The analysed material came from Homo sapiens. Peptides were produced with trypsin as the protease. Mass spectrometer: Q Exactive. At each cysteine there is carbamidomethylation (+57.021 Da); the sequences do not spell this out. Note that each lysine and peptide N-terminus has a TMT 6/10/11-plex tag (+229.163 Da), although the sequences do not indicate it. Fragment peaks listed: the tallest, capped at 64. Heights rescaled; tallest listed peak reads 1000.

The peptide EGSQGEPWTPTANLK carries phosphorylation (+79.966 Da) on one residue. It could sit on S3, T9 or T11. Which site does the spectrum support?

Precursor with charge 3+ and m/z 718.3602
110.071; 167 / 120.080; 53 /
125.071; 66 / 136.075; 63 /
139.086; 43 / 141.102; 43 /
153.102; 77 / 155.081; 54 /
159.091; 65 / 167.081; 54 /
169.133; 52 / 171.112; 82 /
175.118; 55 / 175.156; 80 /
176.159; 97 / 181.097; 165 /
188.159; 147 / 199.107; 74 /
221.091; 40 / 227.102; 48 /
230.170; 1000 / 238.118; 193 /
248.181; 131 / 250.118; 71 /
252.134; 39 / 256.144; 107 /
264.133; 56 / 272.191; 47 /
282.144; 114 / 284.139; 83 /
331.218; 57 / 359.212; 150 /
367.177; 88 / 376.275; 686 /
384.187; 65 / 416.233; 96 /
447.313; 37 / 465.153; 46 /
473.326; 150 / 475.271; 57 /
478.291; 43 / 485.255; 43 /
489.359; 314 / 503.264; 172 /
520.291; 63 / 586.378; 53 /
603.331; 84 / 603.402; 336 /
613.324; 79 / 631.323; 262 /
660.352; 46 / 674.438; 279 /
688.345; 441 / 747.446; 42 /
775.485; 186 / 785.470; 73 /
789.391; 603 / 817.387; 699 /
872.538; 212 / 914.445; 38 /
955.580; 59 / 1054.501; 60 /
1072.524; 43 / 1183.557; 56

It is T9, and not T11, that fits y5 at 775.485 and y6 at 872.538. Compatible with b4 at 631.323, b5 at 688.345 and b6 at 817.387: T9. Not compatible: S3. With the modification at T9, the peptide reads EGSQGEPWT(+79.97)PTANLK.

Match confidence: 99%
Interpreted peaks: 159.091 Imm-W | 171.112 int(PT-CO) | 181.097 int(PT-H2O) | 199.107 int(PT) | 227.102 int(EP) | 230.170 whole tag | 256.144 int(PW-CO) | 284.139 int(PW) | 331.218 a1 | 359.212 b1 | 376.275 y1 | 384.187 int(PTAN) | 416.233 b2 | 465.153 int(PWT(+79.97)) | 475.271 a3 | 478.291 y7-H3PO4++ | 485.255 b3-H2O | 489.359 y2 | 503.264 b3 | 586.378 y3-NH3 | 603.331 a4 | 603.402 y3 | 631.323 b4 | 660.352 a5 | 674.438 y4 | 688.345 b5 | 775.485 y5 | 789.391 a6 | 817.387 b6 | 872.538 y6 | 914.445 b7 | 955.580 y7-H3PO4 | 1183.557 b9-H3PO4